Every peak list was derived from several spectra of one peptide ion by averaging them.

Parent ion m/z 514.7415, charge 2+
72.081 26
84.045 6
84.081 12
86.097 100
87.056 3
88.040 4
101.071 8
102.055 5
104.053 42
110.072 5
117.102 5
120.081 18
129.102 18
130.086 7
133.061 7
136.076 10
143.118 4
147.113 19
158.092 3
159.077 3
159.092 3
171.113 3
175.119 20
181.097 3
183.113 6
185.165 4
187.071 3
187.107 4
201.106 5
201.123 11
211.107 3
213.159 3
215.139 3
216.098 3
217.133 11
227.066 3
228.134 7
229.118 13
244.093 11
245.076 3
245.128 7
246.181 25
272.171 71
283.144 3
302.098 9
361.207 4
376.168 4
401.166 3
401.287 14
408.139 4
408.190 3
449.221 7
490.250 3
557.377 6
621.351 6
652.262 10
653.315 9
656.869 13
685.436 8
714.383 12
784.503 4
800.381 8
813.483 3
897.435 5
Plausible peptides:
- MPFYEDVK 0.99
Chemical formula: C48H69N9O14S
Calculated mass: 1027.4685 Da
Matched intensity: 38%
Backbone bonds with an ion: 7 of 7
Species: Escherichia coli
Ion assignments:
104.05 → imm M
72.08 → imm V
246.18 → y2
147.11 → y1
129.10 → y1-H2O
120.08 → imm F
84.08 → imm K-NH3
136.08 → imm Y
652.26 → PFYED internal
653.32 → y5
800.38 → y6
449.22 → y7++
130.09 → y1-NH3
84.05 → imm E-H2O
102.06 → imm E
897.44 → y7
201.11 → a2
88.04 → imm D
376.17 → b3
408.14 → YED internal
361.21 → y3
408.19 → PFY internal
490.25 → y4

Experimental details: Taxon: Escherichia coli. Fragmentation method: HCD.